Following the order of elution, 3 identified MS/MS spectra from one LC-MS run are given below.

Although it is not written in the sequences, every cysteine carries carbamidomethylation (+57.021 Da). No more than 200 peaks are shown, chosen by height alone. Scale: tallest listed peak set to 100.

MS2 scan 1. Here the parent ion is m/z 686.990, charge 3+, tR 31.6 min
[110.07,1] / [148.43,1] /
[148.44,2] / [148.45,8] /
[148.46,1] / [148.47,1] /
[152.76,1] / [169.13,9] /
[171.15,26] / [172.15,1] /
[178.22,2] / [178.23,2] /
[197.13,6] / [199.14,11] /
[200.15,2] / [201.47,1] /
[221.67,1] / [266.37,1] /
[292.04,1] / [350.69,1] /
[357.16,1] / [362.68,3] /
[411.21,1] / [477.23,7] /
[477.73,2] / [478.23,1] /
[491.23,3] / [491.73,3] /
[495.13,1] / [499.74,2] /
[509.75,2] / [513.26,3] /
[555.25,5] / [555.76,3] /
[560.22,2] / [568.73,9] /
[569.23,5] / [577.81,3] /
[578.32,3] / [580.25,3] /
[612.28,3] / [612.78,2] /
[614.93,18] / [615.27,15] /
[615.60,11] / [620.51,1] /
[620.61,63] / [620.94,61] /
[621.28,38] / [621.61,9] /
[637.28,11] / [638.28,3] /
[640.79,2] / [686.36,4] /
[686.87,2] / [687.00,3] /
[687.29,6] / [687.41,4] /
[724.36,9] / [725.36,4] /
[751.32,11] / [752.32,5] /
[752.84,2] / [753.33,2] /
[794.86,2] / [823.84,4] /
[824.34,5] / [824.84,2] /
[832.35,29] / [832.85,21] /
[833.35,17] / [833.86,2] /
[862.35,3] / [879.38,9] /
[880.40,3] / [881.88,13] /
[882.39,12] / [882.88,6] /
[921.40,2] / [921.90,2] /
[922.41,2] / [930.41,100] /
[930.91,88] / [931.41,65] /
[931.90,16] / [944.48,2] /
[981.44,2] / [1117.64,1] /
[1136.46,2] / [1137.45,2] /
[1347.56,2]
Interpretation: VVPVCRPNPCQNGGTCSR as its M+1 isotope - 99%
Share of listed intensity explained: 80%
Peak annotations:
m/z 169.13: int. VP-CO
m/z 171.15: a2
m/z 172.15: a2 M+1
m/z 197.13: int. VP
m/z 199.14: b2
m/z 200.15: b2 M+1
m/z 357.16: int. PVC
m/z 513.26: int. PVCR
m/z 560.22: y10-NH3^2+
m/z 568.73: y10^2+
m/z 569.23: y10^2+ M+1
m/z 580.25: y5
m/z 620.61: y16^3+
m/z 620.94: y16^3+ M+1
m/z 621.28: y16^3+ M+2
m/z 621.61: y16^3+ M+3
m/z 637.28: y6
m/z 638.28: y6 M+1
m/z 724.36: int. PVCRPN
m/z 751.32: y7
m/z 752.32: y7 M+1
m/z 753.33: y7 M+2
m/z 823.84: y14-NH3^2+
m/z 824.34: y14-NH3^2+ M+1
m/z 824.84: y14-NH3^2+ M+2
m/z 832.35: y14^2+
m/z 832.85: y14^2+ M+1
m/z 833.35: y14^2+ M+2
m/z 833.86: y14^2+ M+3
m/z 862.35: y8-NH3
m/z 879.38: y8
m/z 881.88: y15^2+
m/z 882.39: y15^2+ M+1
m/z 882.88: y15^2+ M+2
m/z 921.40: y16-H2O^2+
m/z 921.90: y16-NH3^2+
m/z 922.41: y16-NH3^2+ M+1
m/z 930.41: y16^2+
m/z 930.91: y16^2+ M+1
m/z 931.41: y16^2+ M+2
m/z 1136.46: y10
m/z 1137.45: y10 M+1
m/z 1347.56: y12

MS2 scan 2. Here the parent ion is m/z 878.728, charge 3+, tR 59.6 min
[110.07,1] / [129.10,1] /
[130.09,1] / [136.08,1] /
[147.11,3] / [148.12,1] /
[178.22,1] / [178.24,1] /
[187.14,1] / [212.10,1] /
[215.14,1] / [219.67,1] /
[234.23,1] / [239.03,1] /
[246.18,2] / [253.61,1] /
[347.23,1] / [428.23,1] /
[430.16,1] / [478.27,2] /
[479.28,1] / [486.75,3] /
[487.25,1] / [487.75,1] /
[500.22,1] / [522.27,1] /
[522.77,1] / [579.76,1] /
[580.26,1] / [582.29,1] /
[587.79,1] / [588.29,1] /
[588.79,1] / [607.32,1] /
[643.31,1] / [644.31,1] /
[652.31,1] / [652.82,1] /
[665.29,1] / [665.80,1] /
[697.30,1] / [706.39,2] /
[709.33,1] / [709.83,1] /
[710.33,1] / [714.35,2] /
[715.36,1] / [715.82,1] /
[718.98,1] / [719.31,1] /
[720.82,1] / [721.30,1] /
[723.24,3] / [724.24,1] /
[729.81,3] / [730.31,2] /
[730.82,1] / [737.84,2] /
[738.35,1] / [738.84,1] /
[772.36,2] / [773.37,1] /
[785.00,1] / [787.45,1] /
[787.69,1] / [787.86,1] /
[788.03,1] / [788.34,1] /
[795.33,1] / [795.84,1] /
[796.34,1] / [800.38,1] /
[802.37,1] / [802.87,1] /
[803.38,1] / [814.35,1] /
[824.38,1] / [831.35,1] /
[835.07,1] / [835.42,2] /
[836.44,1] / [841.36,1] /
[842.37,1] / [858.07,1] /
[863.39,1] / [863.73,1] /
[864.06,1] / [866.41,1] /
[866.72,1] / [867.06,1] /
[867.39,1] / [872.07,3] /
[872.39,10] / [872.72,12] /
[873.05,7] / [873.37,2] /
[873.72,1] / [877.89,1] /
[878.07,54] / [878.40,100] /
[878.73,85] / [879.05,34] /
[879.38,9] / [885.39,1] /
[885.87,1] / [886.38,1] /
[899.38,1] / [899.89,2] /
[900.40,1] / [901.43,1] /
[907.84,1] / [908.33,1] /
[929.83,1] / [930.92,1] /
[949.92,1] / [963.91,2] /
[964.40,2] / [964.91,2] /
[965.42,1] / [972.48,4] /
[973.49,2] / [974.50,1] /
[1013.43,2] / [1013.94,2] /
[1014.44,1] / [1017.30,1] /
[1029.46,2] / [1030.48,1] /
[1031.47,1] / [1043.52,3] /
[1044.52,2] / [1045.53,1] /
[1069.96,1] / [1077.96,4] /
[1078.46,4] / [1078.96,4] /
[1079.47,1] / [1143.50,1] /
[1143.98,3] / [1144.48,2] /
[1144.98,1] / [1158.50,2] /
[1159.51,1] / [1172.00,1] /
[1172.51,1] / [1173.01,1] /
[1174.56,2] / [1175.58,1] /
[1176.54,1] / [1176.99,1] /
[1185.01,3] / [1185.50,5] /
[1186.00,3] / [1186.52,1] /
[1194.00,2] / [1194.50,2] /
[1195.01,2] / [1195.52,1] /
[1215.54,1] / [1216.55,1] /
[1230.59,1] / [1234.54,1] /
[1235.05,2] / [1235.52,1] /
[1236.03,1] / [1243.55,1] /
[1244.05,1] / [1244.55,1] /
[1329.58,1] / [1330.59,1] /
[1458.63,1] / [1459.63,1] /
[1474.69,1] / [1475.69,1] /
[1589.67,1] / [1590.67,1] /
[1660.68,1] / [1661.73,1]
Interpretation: VGDRNTEQEEGNEMAHEVEMTVK as its M+2 isotope - 99%
Share of listed intensity explained: 31%
Peak annotations:
m/z 110.07: imm. H
m/z 129.10: a2
m/z 130.09: y1-NH3
m/z 147.11: y1
m/z 148.12: y1 M+1
m/z 246.18: y2
m/z 347.23: y3
m/z 428.23: b4
m/z 430.16: int. EEGN
m/z 478.27: y4
m/z 479.28: y4 M+1
m/z 486.75: y8^2+
m/z 487.25: y8^2+ M+1
m/z 487.75: y8^2+ M+2
m/z 522.27: y9^2+
m/z 522.77: y9^2+ M+1
m/z 579.76: b10^2+
m/z 580.26: b10^2+ M+1
m/z 587.79: y10^2+
m/z 588.29: y10^2+ M+1
m/z 588.79: y10^2+ M+2
m/z 607.32: y5
m/z 643.31: b6
m/z 644.31: b6 M+1
m/z 652.31: y11^2+
m/z 665.29: b12^2+
m/z 706.39: y6
m/z 709.33: y12^2+
m/z 709.83: y12^2+ M+1
m/z 710.33: y12^2+ M+2
m/z 721.30: b13-NH3^2+
m/z 729.81: b13^2+
m/z 730.31: b13^2+ M+1
m/z 737.84: y13^2+
m/z 772.36: b7
m/z 787.69: y20^3+
m/z 795.33: b14^2+
m/z 802.37: y14^2+
m/z 802.87: y14^2+ M+1
m/z 835.42: y7
m/z 872.07: prec-H2O^3+
m/z 872.39: prec-NH3^3+
m/z 872.72: prec-NH3^3+ M+1
m/z 873.05: prec-NH3^3+ M+2
m/z 899.38: b16^2+
m/z 899.89: b16^2+ M+1
m/z 930.92: y16^2+
m/z 963.91: b17^2+
m/z 964.40: b17^2+ M+1
m/z 964.91: b17^2+ M+2
m/z 972.48: y8
m/z 973.49: y8 M+1
m/z 974.50: y8 M+2
m/z 1013.43: b18^2+
m/z 1013.94: b18^2+ M+1
m/z 1014.44: b18^2+ M+2
m/z 1029.46: b9
m/z 1043.52: y9
m/z 1044.52: y9 M+1
m/z 1077.96: b19^2+
m/z 1078.46: b19^2+ M+1
m/z 1078.96: b19^2+ M+2
m/z 1079.47: b19^2+ M+3
m/z 1143.50: b20^2+
m/z 1158.50: b10
m/z 1159.51: b10 M+1
m/z 1172.00: y20-H2O^2+
m/z 1172.51: y20-H2O^2+ M+1
m/z 1173.01: y20-H2O^2+ M+2
m/z 1174.56: y10
m/z 1185.01: b21-H2O^2+
m/z 1185.50: b21-H2O^2+ M+1
m/z 1186.00: b21-H2O^2+ M+2
m/z 1194.00: b21^2+
m/z 1194.50: b21^2+ M+1
m/z 1195.01: b21^2+ M+2
m/z 1215.54: b11
m/z 1216.55: b11 M+1
m/z 1234.54: b22-H2O^2+
m/z 1235.05: b22-H2O^2+ M+1
m/z 1243.55: b22^2+
m/z 1244.05: b22^2+ M+1
m/z 1244.55: b22^2+ M+2
m/z 1329.58: b12
m/z 1330.59: b12 M+1
m/z 1458.63: b13
m/z 1459.63: b13 M+1
m/z 1474.69: y13
m/z 1475.69: y13 M+1
m/z 1589.67: b14
m/z 1590.67: b14 M+1
m/z 1660.68: b15

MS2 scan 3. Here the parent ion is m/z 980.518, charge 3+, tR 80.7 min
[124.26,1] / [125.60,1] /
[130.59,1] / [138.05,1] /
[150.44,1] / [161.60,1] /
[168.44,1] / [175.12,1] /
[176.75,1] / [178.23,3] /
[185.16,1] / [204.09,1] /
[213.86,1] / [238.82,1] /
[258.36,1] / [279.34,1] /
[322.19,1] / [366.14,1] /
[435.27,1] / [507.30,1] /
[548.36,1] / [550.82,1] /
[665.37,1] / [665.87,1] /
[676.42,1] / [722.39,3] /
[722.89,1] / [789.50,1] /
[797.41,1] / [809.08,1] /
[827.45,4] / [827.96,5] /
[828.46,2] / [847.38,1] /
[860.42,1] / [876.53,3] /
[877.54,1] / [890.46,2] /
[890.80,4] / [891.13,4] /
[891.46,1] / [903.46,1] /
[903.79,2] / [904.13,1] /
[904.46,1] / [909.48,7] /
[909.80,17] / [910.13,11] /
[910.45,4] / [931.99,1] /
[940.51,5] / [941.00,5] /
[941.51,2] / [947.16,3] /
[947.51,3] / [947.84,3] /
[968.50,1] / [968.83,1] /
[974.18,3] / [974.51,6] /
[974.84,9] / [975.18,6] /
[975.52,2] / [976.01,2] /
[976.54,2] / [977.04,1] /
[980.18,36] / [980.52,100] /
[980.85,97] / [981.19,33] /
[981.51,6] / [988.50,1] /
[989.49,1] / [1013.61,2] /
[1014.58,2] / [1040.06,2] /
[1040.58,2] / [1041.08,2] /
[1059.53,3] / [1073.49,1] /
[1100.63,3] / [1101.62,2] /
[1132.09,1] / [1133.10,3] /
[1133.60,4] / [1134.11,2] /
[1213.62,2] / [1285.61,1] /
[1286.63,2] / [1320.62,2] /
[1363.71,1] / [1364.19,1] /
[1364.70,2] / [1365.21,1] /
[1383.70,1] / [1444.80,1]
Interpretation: VLGPFCGEKAPEPINTQSHSIQILFR as its M+1 isotope - 98%
Share of listed intensity explained: 78%
Peak annotations:
m/z 161.60: y2^2+
m/z 175.12: y1
m/z 185.16: a2
m/z 322.19: y2
m/z 435.27: y3
m/z 507.30: y8^2+
m/z 548.36: y4
m/z 550.82: y9^2+
m/z 665.37: y11^2+
m/z 665.87: y11^2+ M+1
m/z 676.42: y5
m/z 722.39: y12^2+
m/z 722.89: y12^2+ M+1
m/z 789.50: y6
m/z 827.45: y14^2+
m/z 827.96: y14^2+ M+1
m/z 828.46: y14^2+ M+2
m/z 876.53: y7
m/z 890.46: y23^3+
m/z 890.80: y23^3+ M+1
m/z 891.13: y23^3+ M+2
m/z 891.46: y23^3+ M+3
m/z 931.99: y16-NH3^2+
m/z 940.51: y16^2+
m/z 947.16: y25^3+
m/z 974.18: prec-H2O^3+
m/z 974.51: prec-NH3^3+
m/z 974.84: prec-NH3^3+ M+1
m/z 975.18: prec-NH3^3+ M+2
m/z 980.18: prec^3+
m/z 980.52: prec^3+ M+1
m/z 980.85: prec^3+ M+2
m/z 981.19: prec^3+ M+3
m/z 988.50: b9
m/z 1013.61: y8
m/z 1040.06: y18^2+
m/z 1040.58: y18^2+ M+1
m/z 1041.08: y18^2+ M+2
m/z 1059.53: b10
m/z 1100.63: y9
m/z 1101.62: y9 M+1
m/z 1133.10: y20^2+
m/z 1133.60: y20^2+ M+1
m/z 1134.11: y20^2+ M+2
m/z 1285.61: b12
m/z 1286.63: y22^2+
m/z 1363.71: y24^2+

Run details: For digestion, trypsin was used. Fragment spectra were generated by HCD and measured on Orbitrap Fusion Lumos.